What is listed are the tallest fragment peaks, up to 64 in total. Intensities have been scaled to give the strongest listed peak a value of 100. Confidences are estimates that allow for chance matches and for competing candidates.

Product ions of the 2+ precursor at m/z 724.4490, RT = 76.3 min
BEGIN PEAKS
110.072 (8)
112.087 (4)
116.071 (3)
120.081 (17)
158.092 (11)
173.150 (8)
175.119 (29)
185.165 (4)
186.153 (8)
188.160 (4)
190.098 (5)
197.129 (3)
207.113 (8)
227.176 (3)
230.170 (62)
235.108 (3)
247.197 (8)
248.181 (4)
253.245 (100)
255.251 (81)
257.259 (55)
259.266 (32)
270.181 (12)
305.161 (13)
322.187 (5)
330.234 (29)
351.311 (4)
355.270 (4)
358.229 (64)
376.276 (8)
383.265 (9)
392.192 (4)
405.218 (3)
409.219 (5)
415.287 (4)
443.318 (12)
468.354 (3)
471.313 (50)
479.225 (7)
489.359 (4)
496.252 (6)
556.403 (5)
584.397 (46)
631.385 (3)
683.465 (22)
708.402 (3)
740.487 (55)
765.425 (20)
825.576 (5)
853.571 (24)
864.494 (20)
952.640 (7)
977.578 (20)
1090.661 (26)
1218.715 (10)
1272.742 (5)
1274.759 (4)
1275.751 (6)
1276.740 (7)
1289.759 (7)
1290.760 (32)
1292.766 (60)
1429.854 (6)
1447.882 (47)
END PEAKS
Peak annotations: 175.12 [y1] | 322.19 [y2] | 409.22 [y3] | 496.25 [y4] | 708.40 [y6] | 765.43 [y7] | 864.49 [y8] | 977.58 [y9] | 1090.66 [y10] | 358.23 [b1] | 471.31 [b2] | 584.40 [b3] | 683.47 [b4] | 740.49 [b5] | 853.57 [b6] | 952.64 [b7] | 158.09 [y1-NH3] | 305.16 [y2-NH3] | 392.19 [y3-NH3] | 479.23 [y4-NH3] | 330.23 [a1] | 443.32 [a2] | 556.40 [a3] | 825.58 [a6] | 1447.88 [p] | 207.11 [int. SF-CO] | 227.18 [int. LL] | 235.11 [int. SF] | 270.18 [int. LVG] | 383.27 [int. LLVG] | 112.09 [immonium R-NH3] | 120.08 [immonium F] | 230.17 [tag ion]
Shortlist: {"[+229.1629]-QLLVGLVSSFR": 0.99}
Mods: a TMT 6/10/11-plex tag on the N-terminus
Chemical formula: C64[13C]4H115N16[15N]O17
Monoisotopic mass: 1446.8761 Da
Intensity explained: 57%
Bonds covered: 10 of 10
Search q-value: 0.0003

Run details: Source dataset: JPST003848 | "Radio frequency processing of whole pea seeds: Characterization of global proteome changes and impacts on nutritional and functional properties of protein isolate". Sample source (organism): Lathyrus oleraceus subsp. oleraceus. Sample details: material: seed protein isolate. Digest: trypsin. Acquired on Q Exactive.